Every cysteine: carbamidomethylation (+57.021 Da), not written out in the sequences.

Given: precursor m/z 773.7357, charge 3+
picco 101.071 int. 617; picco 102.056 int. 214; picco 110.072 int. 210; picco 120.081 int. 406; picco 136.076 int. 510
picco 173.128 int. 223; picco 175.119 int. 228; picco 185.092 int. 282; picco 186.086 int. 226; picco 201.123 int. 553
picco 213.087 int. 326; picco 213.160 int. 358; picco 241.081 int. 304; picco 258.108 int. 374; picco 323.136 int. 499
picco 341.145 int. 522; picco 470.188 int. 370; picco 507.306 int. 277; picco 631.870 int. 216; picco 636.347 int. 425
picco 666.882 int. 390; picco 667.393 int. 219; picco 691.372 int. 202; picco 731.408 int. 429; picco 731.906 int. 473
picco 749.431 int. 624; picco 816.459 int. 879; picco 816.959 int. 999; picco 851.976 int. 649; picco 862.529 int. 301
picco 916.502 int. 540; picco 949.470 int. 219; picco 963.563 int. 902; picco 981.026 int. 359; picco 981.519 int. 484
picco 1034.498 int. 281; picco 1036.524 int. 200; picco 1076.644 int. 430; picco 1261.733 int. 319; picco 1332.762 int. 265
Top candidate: ETQEEAGIEAGQLTIIEGFKR
Match confidence: 99%
Could also be: nothing close
PTMs: none
Elemental formula: C100H163N27O36
Error: +4.3 ppm
Intensity explained: 70%
From protein: Bis(5'-nucleosyl)-tetraphosphatase [asymmetrical] (NUDT2, P50583)
Residues: 58-78
Observed mass: 2318.185 Da
Residues whose order the peaks leave open: E1-Q3, G7-I8, G11-Q12, T14-I15, G18-K20
Peaks accounted for: 101.07: immonium Q; 102.06: a1; 120.08: immonium F; 175.12: y1; 186.09: int(GQ); 213.09: b2-H2O; 258.11: int(QE); 341.15: b3-H2O; 470.19: b4-H2O; 507.31: y4; 636.35: y5; 666.88: y12^2; 731.41: y13^2; 731.91: y13^2 iso1; 749.43: y6; 816.46: y15^2; 816.96: y15^2 iso1; 851.98: y16^2; 916.50: y17^2; 963.56: y8; 981.03: y18^2; 1036.52: y19-NH3^2; 1076.64: y9; 1261.73: y11; 1332.76: y12

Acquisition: The sample derives from Homo sapiens. Sample conditions: extract: whole proteome; method: triplex SILAC (light/medium/heavy), basic reversed-phase fractionation, Q Exactive; silac mix: light lenalidomide 1 uM, medium lenalidomide 10 uM, heavy DMSO; fraction: 04. The protease here was trypsin. Spectra were acquired by HCD fragmentation.